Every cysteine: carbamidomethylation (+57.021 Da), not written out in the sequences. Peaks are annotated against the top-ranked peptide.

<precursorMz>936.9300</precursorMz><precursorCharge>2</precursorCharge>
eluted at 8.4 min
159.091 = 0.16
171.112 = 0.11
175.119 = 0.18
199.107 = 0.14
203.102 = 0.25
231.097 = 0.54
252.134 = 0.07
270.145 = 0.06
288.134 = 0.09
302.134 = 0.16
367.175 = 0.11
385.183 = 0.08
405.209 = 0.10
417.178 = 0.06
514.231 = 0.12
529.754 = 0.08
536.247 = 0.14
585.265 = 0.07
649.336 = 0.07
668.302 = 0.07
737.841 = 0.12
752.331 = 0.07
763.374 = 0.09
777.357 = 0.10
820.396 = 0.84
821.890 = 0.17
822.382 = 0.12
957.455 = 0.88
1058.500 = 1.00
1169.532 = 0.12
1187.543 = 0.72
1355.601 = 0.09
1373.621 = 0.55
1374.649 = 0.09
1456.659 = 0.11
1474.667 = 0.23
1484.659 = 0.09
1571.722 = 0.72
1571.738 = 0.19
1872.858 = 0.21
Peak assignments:
175.119: y1
405.209: y3
536.247: y4
649.336: y5
763.374: y6
820.396: y7
957.455: y8
1058.500: y9
529.754: y9++
1187.543: y10
1373.621: y11
1474.667: y12
737.841: y12++
1571.722: y13
821.890: y14++
231.097: b2
302.134: b3
1169.532: y10-H2O
585.265: y10-H2O++
1355.601: y11-H2O
1456.659: y12-H2O
777.357: y13-H2O++
668.302: b6-H2O
203.102: a2
1872.858: parent
171.112: internal PT-CO
199.107: internal PT
252.134: internal APT-H2O
270.145: internal APT
288.134: internal TW
367.175: internal PTW-H2O
385.183: internal PTW
417.178: internal TWE
514.231: internal PTWE
752.331: internal PTWETH
159.091: imm W
Possible identities:
  TEAPTWETHGNLMTER (prob. 0.99)
Modifications: none; Monoisotopic mass: 1871.8472 Da; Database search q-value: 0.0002; Measured neutral mass: 1871.845 Da

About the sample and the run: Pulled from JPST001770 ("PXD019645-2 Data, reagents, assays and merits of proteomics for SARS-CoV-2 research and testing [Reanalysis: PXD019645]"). Protein cleavage by trypsin. Which instrument? Orbitrap Fusion Lumos.